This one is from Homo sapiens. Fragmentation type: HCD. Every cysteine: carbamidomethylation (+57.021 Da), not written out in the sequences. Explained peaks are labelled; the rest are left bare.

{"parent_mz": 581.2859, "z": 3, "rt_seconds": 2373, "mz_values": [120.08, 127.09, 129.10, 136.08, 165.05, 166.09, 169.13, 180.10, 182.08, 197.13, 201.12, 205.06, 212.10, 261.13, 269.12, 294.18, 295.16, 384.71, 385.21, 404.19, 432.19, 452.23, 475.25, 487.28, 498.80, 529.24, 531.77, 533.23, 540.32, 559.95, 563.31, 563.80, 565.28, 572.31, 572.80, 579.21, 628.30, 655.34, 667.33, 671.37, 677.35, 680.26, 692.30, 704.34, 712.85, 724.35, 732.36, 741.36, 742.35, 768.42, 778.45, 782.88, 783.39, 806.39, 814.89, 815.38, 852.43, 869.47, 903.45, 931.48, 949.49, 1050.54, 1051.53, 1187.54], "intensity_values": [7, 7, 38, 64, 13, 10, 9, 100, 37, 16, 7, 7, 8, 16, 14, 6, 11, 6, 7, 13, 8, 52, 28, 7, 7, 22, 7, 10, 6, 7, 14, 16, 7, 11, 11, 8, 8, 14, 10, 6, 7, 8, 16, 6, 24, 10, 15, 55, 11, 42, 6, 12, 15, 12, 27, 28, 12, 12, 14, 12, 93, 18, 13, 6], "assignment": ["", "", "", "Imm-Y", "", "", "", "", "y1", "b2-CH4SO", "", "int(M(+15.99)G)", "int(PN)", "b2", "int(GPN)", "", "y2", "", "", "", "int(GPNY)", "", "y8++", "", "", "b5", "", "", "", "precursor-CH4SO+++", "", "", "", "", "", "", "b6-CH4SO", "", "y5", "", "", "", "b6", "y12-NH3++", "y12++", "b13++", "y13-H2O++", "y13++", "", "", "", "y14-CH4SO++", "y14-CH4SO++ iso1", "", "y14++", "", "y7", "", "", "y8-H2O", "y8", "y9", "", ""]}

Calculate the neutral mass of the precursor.
The m/z less the proton mass (1.00728), all multiplied by 3, is 1740.836 Da.

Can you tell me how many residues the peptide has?
Residue count: 15.

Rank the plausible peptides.
IM(+15.99)GPNYTPGKKEDLY
Conf.: 0.99

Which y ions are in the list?
y1, y2, y5, y7, y8, y9, y12, y13 and y14.

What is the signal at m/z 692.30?
m/z: 692.30 | Ion: b6 | Description: the first 6 residues (IMGPNY), charge 1+